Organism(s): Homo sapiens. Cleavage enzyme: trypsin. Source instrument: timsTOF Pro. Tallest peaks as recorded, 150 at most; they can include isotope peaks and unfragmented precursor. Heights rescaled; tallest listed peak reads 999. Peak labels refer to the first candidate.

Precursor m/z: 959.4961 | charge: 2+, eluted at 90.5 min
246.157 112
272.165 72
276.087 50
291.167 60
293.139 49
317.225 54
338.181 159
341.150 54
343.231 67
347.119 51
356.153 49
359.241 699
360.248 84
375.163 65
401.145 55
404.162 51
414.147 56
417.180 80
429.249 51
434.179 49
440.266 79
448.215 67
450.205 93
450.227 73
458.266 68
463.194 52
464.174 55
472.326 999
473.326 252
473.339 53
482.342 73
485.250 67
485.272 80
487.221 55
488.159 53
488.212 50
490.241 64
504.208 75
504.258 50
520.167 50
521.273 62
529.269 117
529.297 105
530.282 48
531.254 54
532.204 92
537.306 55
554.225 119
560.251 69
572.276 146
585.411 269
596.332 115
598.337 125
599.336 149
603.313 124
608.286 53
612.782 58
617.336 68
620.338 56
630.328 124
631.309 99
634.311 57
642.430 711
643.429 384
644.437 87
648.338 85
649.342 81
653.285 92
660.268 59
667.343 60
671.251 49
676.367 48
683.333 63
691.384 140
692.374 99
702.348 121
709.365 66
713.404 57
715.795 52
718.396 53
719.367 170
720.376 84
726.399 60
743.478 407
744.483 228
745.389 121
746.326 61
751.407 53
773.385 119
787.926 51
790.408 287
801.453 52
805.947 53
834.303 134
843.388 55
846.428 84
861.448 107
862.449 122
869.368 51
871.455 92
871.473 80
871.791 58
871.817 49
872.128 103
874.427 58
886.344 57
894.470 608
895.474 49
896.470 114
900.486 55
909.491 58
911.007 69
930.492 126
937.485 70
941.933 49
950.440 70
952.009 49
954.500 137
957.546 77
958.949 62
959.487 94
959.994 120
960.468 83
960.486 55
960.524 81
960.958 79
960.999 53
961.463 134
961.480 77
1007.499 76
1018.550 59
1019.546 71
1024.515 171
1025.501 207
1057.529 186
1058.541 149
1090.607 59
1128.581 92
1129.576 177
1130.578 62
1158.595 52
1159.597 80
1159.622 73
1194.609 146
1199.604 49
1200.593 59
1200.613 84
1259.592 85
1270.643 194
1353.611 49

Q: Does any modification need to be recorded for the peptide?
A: Yes. Modification list: trioxidation on C11.

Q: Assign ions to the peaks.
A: y4 472.326 | y6 642.430 | y3 359.241 | y8 894.470 | y7 743.478 | y6 isotope 643.429 | b8 790.408 | y5 585.411 | y4 isotope 473.326 | y7 isotope 744.483 | y12 1270.643 | y9 1057.529 | b10 1024.515 | b7 719.367 | y9 isotope 1058.541 | b6-H2O 630.328 | b7-NH3 702.348 | p++ isotope 959.994 | b8-NH3 773.385 | y9++ 529.269 | y2 246.157 | b9 861.448 | b6-NH3 631.309 | p++ 959.487 | y10 1128.581 | y6 2nd isotope 644.437 | b6 648.338 | b7 isotope 720.376 | b5 485.272 | b10-NH3 1007.499 | a6 620.338 | y8 isotope 895.474 | y11 1199.604

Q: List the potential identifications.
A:
1) VGLTNYAAAYC(+47.98)TGLLLAR: fairly confident

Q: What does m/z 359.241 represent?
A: m/z 359.241 is y3: the last 3 residues (LAR), charge 1+.

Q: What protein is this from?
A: Large ribosomal subunit protein uL18 (RPL5, P46777), residues 90 to 107.

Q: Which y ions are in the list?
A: y2, y3, y4, y5, y6, y7, y8, y9, y10, y11 and y12.